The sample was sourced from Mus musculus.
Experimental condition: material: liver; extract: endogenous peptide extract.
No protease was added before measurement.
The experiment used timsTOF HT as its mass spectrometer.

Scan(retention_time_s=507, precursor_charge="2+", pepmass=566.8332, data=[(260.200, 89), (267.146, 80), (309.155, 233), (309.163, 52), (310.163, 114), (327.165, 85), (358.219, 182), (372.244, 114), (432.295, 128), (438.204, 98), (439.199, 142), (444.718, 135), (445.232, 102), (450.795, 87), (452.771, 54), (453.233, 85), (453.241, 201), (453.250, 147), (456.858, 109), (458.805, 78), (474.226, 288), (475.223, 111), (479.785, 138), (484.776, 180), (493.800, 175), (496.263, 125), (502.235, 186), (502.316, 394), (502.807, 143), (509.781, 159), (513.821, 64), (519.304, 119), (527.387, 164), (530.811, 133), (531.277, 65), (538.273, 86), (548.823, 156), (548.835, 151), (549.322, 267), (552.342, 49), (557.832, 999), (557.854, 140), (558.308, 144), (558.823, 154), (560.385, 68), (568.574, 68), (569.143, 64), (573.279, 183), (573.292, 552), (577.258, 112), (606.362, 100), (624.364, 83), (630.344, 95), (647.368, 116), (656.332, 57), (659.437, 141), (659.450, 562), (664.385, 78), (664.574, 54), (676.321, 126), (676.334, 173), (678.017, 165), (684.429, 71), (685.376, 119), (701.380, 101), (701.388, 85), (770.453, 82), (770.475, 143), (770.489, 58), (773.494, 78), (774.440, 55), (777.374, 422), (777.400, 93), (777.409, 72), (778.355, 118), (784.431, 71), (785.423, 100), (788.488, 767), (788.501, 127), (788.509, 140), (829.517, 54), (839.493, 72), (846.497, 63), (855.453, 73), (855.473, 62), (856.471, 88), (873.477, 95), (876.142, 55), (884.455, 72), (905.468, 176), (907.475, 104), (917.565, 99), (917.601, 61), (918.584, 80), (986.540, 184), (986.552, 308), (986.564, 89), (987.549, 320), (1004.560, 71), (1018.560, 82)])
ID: (+42.01)-SSKEVKTALK
Estimated confidence: 0.99
Lower-ranked matches: nothing close
PTMs: acetylation on the N-terminus
Formula: C49H89N13O17
Calculated mass: 1131.6499 Da
Mass error: +1.7 ppm
Intensity explained: 37%
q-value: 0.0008
Protein's organism: Mus musculus
Observed mass: 1131.652 Da
Peak labels: 260.200 y2; 327.165 b3-18; 458.805 y8(2+); 474.226 b4; 484.776 b9-18(2+); 493.800 y9-17(2+); 502.316 y9(2+); 557.832 prec-18(2+); 560.385 y5; 573.292 b5; 659.450 y6; 701.380 b6; 770.475 y7-18; 784.431 b7-18; 785.423 b7-17; 788.488 y7; 855.453 b8-18; 873.477 b8; 986.552 b9; 987.549 b9 iso1